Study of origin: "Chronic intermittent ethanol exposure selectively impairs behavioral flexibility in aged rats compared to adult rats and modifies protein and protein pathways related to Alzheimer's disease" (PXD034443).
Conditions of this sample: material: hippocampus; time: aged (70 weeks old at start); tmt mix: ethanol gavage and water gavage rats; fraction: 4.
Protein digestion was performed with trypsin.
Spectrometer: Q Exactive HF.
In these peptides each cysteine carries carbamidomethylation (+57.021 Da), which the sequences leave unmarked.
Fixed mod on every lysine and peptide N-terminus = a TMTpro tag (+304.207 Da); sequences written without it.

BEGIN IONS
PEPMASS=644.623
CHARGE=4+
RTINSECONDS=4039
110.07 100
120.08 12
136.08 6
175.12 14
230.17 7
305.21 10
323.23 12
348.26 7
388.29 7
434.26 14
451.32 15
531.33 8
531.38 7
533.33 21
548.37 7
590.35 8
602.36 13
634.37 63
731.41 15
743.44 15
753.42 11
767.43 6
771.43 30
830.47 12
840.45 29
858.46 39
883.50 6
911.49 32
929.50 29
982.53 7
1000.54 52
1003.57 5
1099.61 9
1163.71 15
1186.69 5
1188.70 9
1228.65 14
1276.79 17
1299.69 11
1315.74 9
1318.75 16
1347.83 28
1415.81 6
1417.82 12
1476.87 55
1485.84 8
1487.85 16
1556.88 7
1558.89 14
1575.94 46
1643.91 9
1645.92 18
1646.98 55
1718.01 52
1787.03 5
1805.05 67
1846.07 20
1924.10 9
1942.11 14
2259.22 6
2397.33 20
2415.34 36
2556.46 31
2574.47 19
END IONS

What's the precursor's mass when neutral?
Applying (m/z − 1.00728) × 4 yields 2574.463 Da.

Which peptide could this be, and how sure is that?
EVTHSAAVEALKEAGSIVR (0.99)

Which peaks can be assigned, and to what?
110.07: Imm-H, 175.12: y1, 305.21: intact tag, 434.26: b1, 531.33: y5, 533.33: b2, 602.36: y6, 634.37: b3, 731.41: y7, 743.44: a4, 753.42: b4-H2O, 771.43: b4, 830.47: a5, 840.45: b5-H2O, 858.46: b5, 911.49: b6-H2O, 929.50: b6, 982.53: b7-H2O, 1000.54: b7, 1099.61: b8, 1163.71: y8, 1228.65: b9, 1276.79: y9, 1299.69: b10, 1347.83: y10, 1476.87: y11, 1575.94: y12, 1646.98: y13, 1718.01: y14, 1787.03: y15-H2O, 1805.05: y15, 1924.10: y16-H2O, 1942.11: y16

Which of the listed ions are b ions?
b1, b2, b3, b4, b5, b6, b7, b8, b9 and b10.

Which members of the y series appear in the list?
y1, y5, y6, y7, y8, y9, y10, y11, y12, y13, y14, y15 and y16.